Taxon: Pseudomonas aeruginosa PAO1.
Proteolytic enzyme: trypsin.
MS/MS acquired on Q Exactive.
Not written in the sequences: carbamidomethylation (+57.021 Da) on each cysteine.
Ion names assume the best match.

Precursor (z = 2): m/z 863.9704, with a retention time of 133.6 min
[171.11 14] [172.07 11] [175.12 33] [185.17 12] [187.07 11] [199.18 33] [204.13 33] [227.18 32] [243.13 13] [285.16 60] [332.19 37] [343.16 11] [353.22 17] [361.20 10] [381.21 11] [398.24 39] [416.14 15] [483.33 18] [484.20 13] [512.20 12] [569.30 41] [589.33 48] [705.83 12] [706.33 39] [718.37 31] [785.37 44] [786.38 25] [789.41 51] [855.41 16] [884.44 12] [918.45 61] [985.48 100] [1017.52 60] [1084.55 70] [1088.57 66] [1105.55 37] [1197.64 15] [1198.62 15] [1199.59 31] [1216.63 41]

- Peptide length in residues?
  Length: 17 residues.

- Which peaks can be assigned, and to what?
  172.07  int(NG)
187.07  int(EG)
199.18  a2+
204.13  y2+
227.18  b2+
285.16  int(LNG)
332.19  y3+
381.21  b4-NH3+
398.24  b4+
589.33  y6+
718.37  y7+
789.41  y8+
918.45  y9+
1017.52  y10+
1088.57  y11+
1198.62  y12-H2O+
1199.59  y12-NH3+
1216.63  y12+

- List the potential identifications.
  LLNGLQAVEAEGSLQGK
Estimated confidence: confident
Looks chimeric with: IGENDLVTVSEHAWR, 2+, precursor 863.43. Ions: b2+ 171.11, y1+ 175.12, y2+ 361.20, y4+ 569.30, y6+ 785.37, y7+ 884.44, y9+ 1084.55, y10+ 1197.64